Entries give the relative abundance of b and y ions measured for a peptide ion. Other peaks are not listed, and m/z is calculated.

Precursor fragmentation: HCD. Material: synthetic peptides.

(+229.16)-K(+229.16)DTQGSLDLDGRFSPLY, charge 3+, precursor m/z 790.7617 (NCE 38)
182.081:10.00 y1+
294.218:8.00 b1++
295.165:9.00 y2+
351.731:100.00 b2++
392.218:18.99 y3+
402.255:13.00 b3++
466.284:25.00 b4++
479.250:3.00 y4+
494.795:27.00 b5++
538.311:41.99 b6++
587.428:6.00 b1+
594.853:16.00 b7++
652.367:91.02 b8++
702.455:10.00 b2+
708.909:20.00 b9++
766.422:43.99 b10++
794.933:7.00 b11++
839.441:75.00 y7+
931.561:4.00 b4+
954.468:8.00 y8+
990.034:6.00 b14++
1067.552:30.00 y9+
1075.615:3.00 b6+
1182.579:13.00 y10+
1295.663:5.00 y11+
1303.726:4.00 b8+
1382.695:4.00 y12+
1439.717:8.00 y13+

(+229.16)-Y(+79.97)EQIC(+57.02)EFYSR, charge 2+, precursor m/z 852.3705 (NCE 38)
175.119:100.00 y1+
262.151:23.00 y2+
425.214:23.00 y3+
473.200:34.01 b1+
572.283:56.01 y4+
602.242:34.01 b2+
701.325:14.00 y5+
730.301:70.02 b3+
843.385:87.99 b4+
861.356:38.99 y6+
974.440:15.00 y7+
1003.416:15.00 b5+
1102.499:18.99 y8+
1132.458:32.01 b6+
1231.541:16.00 y9+
1279.527:13.00 b7+
1442.590:6.00 b8+
1529.622:11.00 b9+

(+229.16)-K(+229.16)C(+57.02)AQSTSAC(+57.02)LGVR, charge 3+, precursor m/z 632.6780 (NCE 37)
175.119:73.73 y1+
274.187:2.50 y2+
294.218:16.25 b1++
331.209:12.50 y3+
374.233:33.74 b2++
409.752:42.50 b3++
444.293:13.75 y4+
473.781:79.98 b4++
517.297:46.24 b5++
567.821:37.50 b6++
587.428:8.75 b1+
604.324:20.00 y5+
611.337:63.77 b7++
646.855:81.25 b8++
675.361:22.50 y6+
726.871:100.00 b9++
747.459:3.75 b2+
762.393:41.26 y7+
783.413:22.50 b10++
811.923:66.26 b11++
818.496:5.00 b3+
861.458:31.25 b12++
863.440:37.50 y8+
946.554:3.75 b4+
950.472:56.25 y9+
1033.586:2.50 b5+
1078.531:25.00 y10+
1134.634:2.50 b6+
1149.568:16.25 y11+
1309.599:26.25 y12+

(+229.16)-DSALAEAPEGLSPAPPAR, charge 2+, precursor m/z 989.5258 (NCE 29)
175.119:10.00 y1+
343.209:4.00 y3+
345.197:37.01 b1+
432.229:23.00 b2+
440.262:35.01 y4+
503.266:49.00 b3+
511.299:3.00 y5+
608.352:21.00 y6+
616.350:62.99 b4+
687.387:50.98 b5+
695.383:16.00 y7+
808.468:4.00 y8+
816.430:89.01 b6+
817.431:17.00 y17++
865.489:37.99 y9+
887.467:93.02 b7+
994.532:4.00 y10+
1091.584:100.00 y11+
1113.562:17.00 b9+
1162.621:75.00 y12+
1170.584:7.00 b10+
1283.668:18.99 b11+
1291.664:42.99 y13+
1362.701:62.99 y14+
1370.700:18.01 b12+
1475.785:27.00 y15+
1538.790:20.00 b14+
1546.822:16.00 y16+
1633.854:27.00 y17+
1803.933:4.00 b17+

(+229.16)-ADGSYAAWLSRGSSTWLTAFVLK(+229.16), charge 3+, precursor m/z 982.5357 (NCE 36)
301.207:21.00 b1+
376.276:91.02 y1+
416.234:64.99 b2+
489.360:70.02 y2+
560.288:23.00 b4+
588.428:40.99 y3+
704.365:17.00 b11++
723.351:15.00 b5+
735.497:43.99 y4+
776.391:7.00 b13++
794.388:31.01 b6+
806.534:37.99 y5+
819.907:7.00 b14++
865.425:73.00 b7+
870.431:29.00 b15++
891.509:10.00 y14++
907.581:52.98 y6+
963.471:40.99 b16++
1020.013:46.00 b17++
1020.665:18.99 y7+
1041.091:13.00 y16++
1051.505:37.99 b8+
1070.537:58.01 b18++
1076.609:13.00 y17++
1106.055:81.01 b19++
1112.128:14.00 y18++
1164.589:25.00 b9+
1179.589:100.00 b20++
1193.660:13.00 y19++
1206.745:11.00 y8+
1229.124:49.00 b21++
1237.176:10.00 y20++
1265.686:97.02 y21++
1285.666:34.01 b22++
1323.200:24.00 y22++
1538.878:17.00 y12+

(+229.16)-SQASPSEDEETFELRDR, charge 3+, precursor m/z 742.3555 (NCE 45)
175.119:77.00 y1+
223.627:2.00 y3++
280.169:17.00 y4++
290.146:20.00 y2+
317.202:42.99 b1+
418.225:2.00 y6++
445.261:100.00 b2+
468.749:5.00 y7++
516.298:81.98 b3+
533.270:3.00 y8++
559.331:4.00 y4+
597.791:3.00 y9++
603.330:77.00 b4+
688.374:2.00 y5+
700.383:1.00 b5+
787.415:10.00 b6+
811.868:2.00 y13++
916.457:3.00 b7+
1031.484:13.00 b8+
1160.527:4.00 b9+

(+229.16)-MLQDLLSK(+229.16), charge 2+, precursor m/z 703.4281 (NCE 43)
361.211:91.02 b1+
376.276:36.01 y1+
463.308:54.00 y2+
474.295:37.01 b2+
576.392:30.00 y3+
602.353:20.00 b3+
689.476:34.01 y4+
717.380:100.00 b4+
804.503:16.00 y5+
830.464:29.00 b5+
932.561:10.00 y6+
943.548:14.00 b6+
1030.580:4.00 b7+
1045.646:8.00 y7+